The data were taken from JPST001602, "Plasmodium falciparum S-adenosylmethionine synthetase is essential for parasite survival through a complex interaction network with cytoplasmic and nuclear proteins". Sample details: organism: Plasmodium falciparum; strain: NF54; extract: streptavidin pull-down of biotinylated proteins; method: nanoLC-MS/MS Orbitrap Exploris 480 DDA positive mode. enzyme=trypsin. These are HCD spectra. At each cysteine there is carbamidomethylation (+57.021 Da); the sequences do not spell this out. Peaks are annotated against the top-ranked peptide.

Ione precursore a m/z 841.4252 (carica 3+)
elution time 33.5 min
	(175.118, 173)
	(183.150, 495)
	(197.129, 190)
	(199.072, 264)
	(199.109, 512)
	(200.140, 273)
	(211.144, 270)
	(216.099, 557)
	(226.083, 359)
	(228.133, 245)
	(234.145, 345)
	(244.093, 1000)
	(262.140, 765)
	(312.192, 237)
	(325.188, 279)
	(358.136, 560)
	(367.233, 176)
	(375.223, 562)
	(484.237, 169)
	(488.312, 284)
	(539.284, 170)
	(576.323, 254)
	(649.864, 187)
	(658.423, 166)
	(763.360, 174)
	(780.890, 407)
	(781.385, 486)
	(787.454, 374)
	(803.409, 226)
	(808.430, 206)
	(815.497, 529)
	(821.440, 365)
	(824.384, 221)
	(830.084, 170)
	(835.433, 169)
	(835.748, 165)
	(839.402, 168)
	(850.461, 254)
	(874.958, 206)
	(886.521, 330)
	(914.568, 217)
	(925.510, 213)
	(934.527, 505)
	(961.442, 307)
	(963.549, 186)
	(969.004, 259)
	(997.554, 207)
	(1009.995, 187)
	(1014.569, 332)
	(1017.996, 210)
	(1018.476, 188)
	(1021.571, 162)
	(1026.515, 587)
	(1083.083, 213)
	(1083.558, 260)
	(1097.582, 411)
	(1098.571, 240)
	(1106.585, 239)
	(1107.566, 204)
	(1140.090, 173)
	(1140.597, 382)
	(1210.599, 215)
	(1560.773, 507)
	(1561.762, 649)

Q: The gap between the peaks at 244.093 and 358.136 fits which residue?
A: The spacing of 114.043 matches asparagine (N), whose residue mass is 114.043.

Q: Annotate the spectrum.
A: 262.140: y2 +DK, 375.223: y3 +I, 488.312: y4 +I, 658.423: y6 +GL, 787.454: y7 +E, 886.521: y8 +V, 1014.569: y9 +Q, 576.323: y10^2 +H, 649.864: y11^2 +F, 874.958: y15^2, 925.510: y16^2 +T, 969.004: y17^2 +S, 1026.515: y18^2 +D, 1083.083: y19^2 +L, 1140.090: y20^2 +N, 803.409: y21^3 +E, 244.093: b2 +NE, 358.136: b3 +N, 961.442: b17^2, 1017.996: b18^2 +L, 997.554: y9-NH3, 226.083: b2-H2O, 216.099: a2, 835.433: prec-H2O^3, 835.748: prec-NH3^3, 200.140: NL-CO internal, 228.133: NL internal, 1140.597: y20^2 iso1

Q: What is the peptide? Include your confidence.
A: NENLDSTHLAEFHQVEGLIIDK
Confidence: almost certain, 99%
Alternative assignments: none in contention